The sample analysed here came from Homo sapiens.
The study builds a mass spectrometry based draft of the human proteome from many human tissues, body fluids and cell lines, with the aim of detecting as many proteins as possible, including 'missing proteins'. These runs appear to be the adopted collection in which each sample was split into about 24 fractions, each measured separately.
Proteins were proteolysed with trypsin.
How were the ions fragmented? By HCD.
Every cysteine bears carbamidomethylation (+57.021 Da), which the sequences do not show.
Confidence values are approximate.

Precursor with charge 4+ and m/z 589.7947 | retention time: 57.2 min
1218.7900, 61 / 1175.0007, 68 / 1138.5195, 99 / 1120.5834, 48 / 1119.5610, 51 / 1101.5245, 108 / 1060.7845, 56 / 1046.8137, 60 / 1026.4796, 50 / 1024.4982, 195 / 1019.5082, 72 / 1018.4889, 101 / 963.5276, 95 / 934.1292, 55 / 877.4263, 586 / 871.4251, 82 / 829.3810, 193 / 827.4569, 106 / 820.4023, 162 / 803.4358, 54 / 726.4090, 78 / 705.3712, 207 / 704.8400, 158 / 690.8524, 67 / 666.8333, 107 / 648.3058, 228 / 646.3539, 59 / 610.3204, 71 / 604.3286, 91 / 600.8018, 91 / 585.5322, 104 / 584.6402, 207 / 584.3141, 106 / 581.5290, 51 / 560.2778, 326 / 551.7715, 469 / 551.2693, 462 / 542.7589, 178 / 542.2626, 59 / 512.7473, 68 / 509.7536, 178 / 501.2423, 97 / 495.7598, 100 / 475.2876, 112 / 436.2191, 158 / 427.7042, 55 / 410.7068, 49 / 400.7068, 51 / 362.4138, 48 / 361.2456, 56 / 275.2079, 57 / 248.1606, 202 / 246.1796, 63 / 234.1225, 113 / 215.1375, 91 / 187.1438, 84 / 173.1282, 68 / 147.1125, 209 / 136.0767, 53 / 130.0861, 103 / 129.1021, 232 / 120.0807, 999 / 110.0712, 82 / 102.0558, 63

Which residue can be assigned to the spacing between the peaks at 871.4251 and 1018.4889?
The residue mass of phenylalanine (F) is 147.0684, which matches the gap of 147.0638.

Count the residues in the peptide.
Peptide length = 20 residues.

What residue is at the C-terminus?
Lysine, i.e. K.

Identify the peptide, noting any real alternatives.
[+42.0106]-KLYHSEAFTVNFGDTEEAKK - 99%

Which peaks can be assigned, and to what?
102.0558 = E immonium, 110.0712 = H immonium, 120.0807 = F immonium, 129.1021 = y(1)-H2O+, 130.0861 = y(1)-NH3+, 136.0767 = Y immonium, 147.1125 = y(1)+, 275.2079 = y(2)+, 400.7068 = b(6)++, 410.7068 = y(7)++, 427.7042 = b(7)-NH3++, 436.2191 = b(7)++, 475.2876 = y(4)+, 501.2423 = b(8)-NH3++, 509.7536 = b(8)++, 512.7473 = y(9)++, 551.2693 = b(14)+++, 551.7715 = b(9)-NH3++, 560.2778 = b(9)++, 584.3141 = b(4)+, 585.5322 = parent-NH3++++, 600.8018 = b(10)-H2O++, 604.3286 = y(5)+, 666.8333 = b(11)++, 705.3712 = y(6)+, 820.4023 = y(7)+, 871.4251 = b(7)+, 877.4263 = y(8)+, 1018.4889 = b(8)+, 1024.4982 = y(9)+, 1101.5245 = b(9)-H2O+, 1119.5610 = b(9)+, 1138.5195 = y(10)+

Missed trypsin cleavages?
Missed cleavage count: 2; located after K1 and K19.

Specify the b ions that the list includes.
b4, b6, b7, b8, b9, b11 and b14.

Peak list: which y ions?
y1, y2, y4, y5, y6, y7, y8, y9 and y10.